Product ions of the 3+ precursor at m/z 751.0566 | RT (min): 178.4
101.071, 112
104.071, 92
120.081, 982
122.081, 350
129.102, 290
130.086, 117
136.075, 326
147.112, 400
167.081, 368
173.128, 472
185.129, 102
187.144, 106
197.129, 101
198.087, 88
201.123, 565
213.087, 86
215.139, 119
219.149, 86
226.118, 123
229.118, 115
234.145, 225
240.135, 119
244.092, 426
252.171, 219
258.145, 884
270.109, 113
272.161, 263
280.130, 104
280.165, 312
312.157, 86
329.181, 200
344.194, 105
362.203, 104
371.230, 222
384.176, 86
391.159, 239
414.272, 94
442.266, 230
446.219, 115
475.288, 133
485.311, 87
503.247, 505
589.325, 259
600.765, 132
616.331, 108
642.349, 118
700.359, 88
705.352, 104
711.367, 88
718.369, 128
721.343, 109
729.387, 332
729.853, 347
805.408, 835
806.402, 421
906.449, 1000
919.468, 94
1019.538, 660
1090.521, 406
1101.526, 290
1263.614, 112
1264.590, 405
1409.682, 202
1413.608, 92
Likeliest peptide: SGILAAESIFN(deam)QLTSENLQSK (prob. 0.70); SGILAAESIFNQ(deam)LTSENLQSK (prob. 0.20); SGILAAESIFNQLTSENLQSK as its M+1 isotope (prob. 0.10)
Precursor neutral mass: 2250.148 Da
Ions assigned (top candidate): 101.071 imm(Q) | 120.081 imm(F) | 129.102 y1-H2O | 130.086 y1-NH3 | 147.112 y1 | 173.128 internal SI-CO | 185.129 internal LA | 187.144 internal LT-CO | 197.129 internal LT-H2O | 201.123 internal SI | 215.139 internal LT | 234.145 y2 | 240.135 b3-H2O | 244.092 internal N(deam)Q | 258.145 b3 | 329.181 internal LQS | 344.194 y3-H2O | 362.203 y3 | 371.230 b4 | 391.159 internal FN(deam)Q | 414.272 a5 | 442.266 b5 | 475.288 y4 | 589.325 y5 | 642.349 b7 | 700.359 y6-H2O | 705.352 y12^2 | 711.367 b8-H2O | 718.369 y6 | 729.387 b8 | 805.408 y7 | 906.449 y8 | 1019.538 y9 | 1409.682 y12

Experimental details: The sample is from Homo sapiens. Conditions of this sample: method: Q Exactive, LC-MS/MS. The sample was digested using trypsin. Peptides were fragmented with HCD.